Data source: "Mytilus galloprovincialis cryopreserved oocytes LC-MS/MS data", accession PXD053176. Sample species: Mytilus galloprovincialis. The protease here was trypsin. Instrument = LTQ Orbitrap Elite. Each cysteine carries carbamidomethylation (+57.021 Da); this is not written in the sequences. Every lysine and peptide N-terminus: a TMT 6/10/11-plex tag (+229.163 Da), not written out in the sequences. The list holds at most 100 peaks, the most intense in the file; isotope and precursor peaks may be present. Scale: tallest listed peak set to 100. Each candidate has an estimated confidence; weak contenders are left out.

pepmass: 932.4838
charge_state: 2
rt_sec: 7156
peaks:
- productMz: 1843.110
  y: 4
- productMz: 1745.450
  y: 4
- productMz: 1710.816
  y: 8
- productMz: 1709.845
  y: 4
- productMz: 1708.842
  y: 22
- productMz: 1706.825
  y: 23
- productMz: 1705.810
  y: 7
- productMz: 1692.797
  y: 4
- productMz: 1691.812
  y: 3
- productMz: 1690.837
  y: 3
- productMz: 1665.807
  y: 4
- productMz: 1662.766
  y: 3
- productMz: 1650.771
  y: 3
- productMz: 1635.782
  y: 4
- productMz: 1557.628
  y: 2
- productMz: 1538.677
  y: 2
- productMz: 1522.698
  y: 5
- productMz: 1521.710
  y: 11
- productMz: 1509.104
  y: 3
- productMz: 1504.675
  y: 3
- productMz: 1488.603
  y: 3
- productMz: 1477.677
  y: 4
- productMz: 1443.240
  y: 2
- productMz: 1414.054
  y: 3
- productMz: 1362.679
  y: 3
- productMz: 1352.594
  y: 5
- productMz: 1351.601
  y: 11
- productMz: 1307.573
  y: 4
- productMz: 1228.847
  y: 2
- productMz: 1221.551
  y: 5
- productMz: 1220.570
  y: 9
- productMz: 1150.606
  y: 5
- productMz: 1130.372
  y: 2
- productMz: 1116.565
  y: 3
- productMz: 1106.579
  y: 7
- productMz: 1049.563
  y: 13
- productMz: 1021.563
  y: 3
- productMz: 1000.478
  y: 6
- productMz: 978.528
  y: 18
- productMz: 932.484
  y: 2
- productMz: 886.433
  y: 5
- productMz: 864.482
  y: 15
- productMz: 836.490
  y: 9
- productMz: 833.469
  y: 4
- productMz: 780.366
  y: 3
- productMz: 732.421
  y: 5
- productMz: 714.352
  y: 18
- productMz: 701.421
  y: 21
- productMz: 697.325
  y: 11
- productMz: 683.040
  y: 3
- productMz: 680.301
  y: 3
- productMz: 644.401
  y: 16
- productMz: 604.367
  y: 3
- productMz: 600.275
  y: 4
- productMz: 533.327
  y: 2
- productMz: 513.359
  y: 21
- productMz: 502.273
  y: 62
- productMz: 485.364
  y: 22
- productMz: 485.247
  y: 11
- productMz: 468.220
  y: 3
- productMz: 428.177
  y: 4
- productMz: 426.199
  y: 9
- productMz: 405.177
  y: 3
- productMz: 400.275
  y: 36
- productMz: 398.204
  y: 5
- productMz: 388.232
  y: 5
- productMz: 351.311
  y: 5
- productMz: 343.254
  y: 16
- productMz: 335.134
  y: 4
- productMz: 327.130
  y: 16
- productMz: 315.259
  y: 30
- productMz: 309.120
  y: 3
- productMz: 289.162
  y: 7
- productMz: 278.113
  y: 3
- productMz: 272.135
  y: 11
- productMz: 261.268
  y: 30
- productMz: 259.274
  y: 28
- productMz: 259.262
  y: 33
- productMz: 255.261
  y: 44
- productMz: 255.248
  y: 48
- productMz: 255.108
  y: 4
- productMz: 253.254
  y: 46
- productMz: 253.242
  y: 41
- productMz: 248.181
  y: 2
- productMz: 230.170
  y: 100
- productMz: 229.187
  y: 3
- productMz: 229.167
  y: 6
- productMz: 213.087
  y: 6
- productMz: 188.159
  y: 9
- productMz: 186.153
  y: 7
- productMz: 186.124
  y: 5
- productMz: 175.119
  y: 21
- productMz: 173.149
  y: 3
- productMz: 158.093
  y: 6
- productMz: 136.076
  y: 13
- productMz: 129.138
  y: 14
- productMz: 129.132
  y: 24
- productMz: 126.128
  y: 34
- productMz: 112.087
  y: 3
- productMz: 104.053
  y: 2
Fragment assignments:
104.053 → immonium M
112.087 → immonium R-NH3
126.128 → tag reporter
129.132 → tag reporter
129.138 → tag reporter
136.076 → immonium Y
158.093 → y1-NH3
175.119 → y1
230.170 → tag ion
272.135 → y2-NH3
289.162 → y2
315.259 → a1
327.130 → int PDN
335.134 → int GYN
343.254 → b1
388.232 → y3
400.275 → b2
426.199 → int PDNV
428.177 → int TPDN
485.247 → y4-NH3
485.364 → a3
502.273 → y4
513.359 → b3
600.275 → y5-NH3
644.401 → b4
697.325 → y6-NH3
701.421 → b5
714.352 → y6
836.490 → a6
864.482 → b6
886.433 → y8
932.484 → p^2
978.528 → b7
1000.478 → y9
1021.563 → a8
1049.563 → b8
1150.606 → b9
1220.570 → y11
1351.601 → y12
1352.594 → y12 isotope
1362.679 → b11
1504.675 → y14-NH3
1521.710 → y14
Leading candidate: IGIMGYNATPDNVNR - 0.99
PTMs: only the fixed ones
Elemental formula: C77[13C]4H131N22[15N]O25S
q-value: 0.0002
From protein: Alanine--glyoxylate aminotransferase (MGAL_10B003158, A0A8B6DK82)
Residues the ladder does not order: P10-D11